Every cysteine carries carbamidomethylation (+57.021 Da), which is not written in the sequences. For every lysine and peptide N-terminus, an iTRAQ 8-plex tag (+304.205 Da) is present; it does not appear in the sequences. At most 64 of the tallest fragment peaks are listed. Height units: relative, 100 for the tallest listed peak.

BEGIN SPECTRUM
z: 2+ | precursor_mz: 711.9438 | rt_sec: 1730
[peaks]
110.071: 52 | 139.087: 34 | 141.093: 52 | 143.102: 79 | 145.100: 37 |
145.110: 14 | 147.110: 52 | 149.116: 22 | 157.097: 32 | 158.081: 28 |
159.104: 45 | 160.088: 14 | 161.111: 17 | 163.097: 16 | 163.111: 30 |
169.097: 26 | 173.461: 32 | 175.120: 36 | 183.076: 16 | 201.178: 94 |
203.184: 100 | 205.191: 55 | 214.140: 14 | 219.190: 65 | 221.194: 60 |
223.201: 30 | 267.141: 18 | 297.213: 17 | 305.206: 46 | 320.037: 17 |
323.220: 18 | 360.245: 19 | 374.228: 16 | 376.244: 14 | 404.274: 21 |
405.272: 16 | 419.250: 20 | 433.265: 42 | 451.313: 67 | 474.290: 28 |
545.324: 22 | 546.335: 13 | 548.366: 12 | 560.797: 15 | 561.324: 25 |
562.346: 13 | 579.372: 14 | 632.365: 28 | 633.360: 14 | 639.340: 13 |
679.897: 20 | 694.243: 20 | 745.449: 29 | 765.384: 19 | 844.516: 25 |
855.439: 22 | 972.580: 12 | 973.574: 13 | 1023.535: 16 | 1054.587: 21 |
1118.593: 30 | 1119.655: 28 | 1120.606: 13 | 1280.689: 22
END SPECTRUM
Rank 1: QQALVQK
ID confidence: 75%
Competing matches: none in contention
Peak annotations: y1 = 451.313, y2 = 579.372, b1 = 433.265, b2 = 561.324, b3 = 632.365, b4 = 745.449, b5 = 844.516, b6 = 972.580, y2-NH3 = 562.346, y6-NH3 = 973.574, a1 = 405.272

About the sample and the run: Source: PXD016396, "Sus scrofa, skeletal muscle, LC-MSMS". The analysed material came from Sus scrofa domesticus. Experimental condition: run type: fraction series; strain: Duroc x Landrace x Large White crossbred; material: longissimus dorsi skeletal muscle; multiplexed diets: control (1.31% lysine), lysine deficiency (0.83% lysine), lysine rescue, pooled reference; fraction: 14. enzyme=trypsin. Mass spectrometer Orbitrap Fusion, fragmentation HCD.